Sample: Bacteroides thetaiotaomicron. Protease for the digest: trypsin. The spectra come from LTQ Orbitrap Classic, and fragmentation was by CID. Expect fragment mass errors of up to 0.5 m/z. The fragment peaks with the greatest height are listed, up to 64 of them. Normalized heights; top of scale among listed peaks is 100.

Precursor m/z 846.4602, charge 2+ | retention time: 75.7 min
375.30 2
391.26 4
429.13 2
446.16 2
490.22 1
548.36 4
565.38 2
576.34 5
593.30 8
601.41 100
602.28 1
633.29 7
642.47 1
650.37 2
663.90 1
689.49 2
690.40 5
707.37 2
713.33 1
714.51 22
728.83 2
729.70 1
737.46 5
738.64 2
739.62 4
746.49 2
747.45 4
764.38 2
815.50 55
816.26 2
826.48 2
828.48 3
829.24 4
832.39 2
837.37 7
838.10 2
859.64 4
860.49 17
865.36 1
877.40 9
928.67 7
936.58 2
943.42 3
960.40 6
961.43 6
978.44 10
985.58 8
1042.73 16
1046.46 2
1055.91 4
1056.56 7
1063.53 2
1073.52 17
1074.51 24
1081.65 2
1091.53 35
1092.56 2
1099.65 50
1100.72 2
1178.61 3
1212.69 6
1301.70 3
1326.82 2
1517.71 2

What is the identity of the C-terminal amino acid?
Arginine (R).

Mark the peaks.
y3 391.26 | y5 601.41 | y6 714.51 | y7 815.50 | y8 928.67 | y9 985.58 | y10 1042.73 | y11 1099.65 | y12 1212.69 | y13 1326.82 | y14++ 737.46 | b5 593.30 | b6 650.37 | b7 707.37 | b8 764.38 | b9 877.40 | b10 978.44 | b11 1091.53 | b13 1301.70 | b5-NH3 576.34 | b6-NH3 633.29 | b7-H2O 689.49 | b7-NH3 690.40 | b8-NH3 747.45 | b9-H2O 859.64 | b9-NH3 860.49 | b10-H2O 960.40 | b10-NH3 961.43 | b11-H2O 1073.52 | b11-NH3 1074.51 | a11 1063.53 | y5 isotope 602.28 | b11 isotope 1092.56 | y11 isotope 1100.72

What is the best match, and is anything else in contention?
FAFNLGGGITLPLSER
P(correct): 95%

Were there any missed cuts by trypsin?
No.

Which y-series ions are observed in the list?
y3, y5, y6, y7, y8, y9, y10, y11, y12, y13 and y14.